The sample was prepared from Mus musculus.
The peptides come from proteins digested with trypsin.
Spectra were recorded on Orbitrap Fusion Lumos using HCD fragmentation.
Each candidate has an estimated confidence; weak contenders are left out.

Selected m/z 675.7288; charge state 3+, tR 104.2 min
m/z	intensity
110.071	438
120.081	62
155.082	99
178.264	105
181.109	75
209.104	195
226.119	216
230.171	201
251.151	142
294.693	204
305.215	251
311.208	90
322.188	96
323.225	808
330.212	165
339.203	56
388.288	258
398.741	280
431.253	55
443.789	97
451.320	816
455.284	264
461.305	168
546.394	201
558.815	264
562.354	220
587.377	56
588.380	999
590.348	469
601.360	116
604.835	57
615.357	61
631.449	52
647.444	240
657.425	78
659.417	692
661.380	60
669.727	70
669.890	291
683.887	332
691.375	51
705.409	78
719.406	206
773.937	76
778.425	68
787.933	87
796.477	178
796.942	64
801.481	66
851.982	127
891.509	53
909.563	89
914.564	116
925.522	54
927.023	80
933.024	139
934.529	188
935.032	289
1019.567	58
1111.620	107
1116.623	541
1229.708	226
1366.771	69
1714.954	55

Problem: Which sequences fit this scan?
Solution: (tmtpro)-PGALSALSDLHAHK(tmtpro) (0.99)

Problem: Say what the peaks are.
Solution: {"110.071": "immonium H", "181.109": "internal HA-CO", "209.104": "internal HA", "251.151": "internal LH", "294.693": "y2^2", "305.215": "whole tag", "322.188": "internal LHA", "330.212": "y3^2", "398.741": "y4^2", "451.320": "y1", "455.284": "y5^2", "588.380": "y2", "659.417": "y3", "669.727": "p-H2O^3", "683.887": "b11^2", "719.406": "b12^2", "787.933": "b13^2", "796.477": "y4", "801.481": "b6", "909.563": "y5", "914.564": "b7", "1111.620": "y7", "1116.623": "b9", "1229.708": "b10", "1366.771": "b11"}